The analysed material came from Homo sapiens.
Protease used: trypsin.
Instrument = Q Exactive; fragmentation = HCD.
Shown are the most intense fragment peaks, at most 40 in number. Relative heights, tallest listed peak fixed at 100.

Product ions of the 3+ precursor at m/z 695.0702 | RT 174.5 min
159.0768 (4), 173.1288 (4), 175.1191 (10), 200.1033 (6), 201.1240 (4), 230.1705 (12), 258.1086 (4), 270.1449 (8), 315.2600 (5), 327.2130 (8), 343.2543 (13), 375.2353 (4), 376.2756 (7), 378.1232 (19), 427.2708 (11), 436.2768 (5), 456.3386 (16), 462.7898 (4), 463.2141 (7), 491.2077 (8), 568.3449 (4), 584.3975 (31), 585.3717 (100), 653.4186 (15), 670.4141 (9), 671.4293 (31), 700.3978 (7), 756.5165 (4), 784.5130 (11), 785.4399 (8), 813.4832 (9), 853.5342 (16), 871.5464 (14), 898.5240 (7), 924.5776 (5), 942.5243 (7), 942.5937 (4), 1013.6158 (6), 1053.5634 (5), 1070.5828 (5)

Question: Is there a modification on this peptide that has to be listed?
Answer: Yes, the following: a TMT 6/10/11-plex tag on the N-terminus.

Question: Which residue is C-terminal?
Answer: Arginine, i.e. R.

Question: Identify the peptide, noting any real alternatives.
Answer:
  (tmt)-ILQSLSAAQELDPLTVR | almost certain, 99%

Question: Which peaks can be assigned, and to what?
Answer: 159.08 int SA, 173.13 int SL-CO, 175.12 y1, 200.10 int AQ, 201.12 int SL, 230.17 tag ion, 258.11 int QE, 315.26 a1, 343.25 b1, 375.24 y3, 456.34 b2, 568.34 y5-NH3, 584.40 b3, 585.37 y5, 653.42 b4-H2O, 671.43 b4, 700.40 y6, 756.52 a5, 784.51 b5, 813.48 y7, 853.53 b6-H2O, 871.55 b6, 924.58 b7-H2O, 942.52 y8, 1013.62 b8, 1053.56 y9-NH3, 1070.58 y9

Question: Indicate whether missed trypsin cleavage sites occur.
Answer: Missed sites: 0.

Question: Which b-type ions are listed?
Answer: b1, b2, b3, b4, b5, b6 and b8.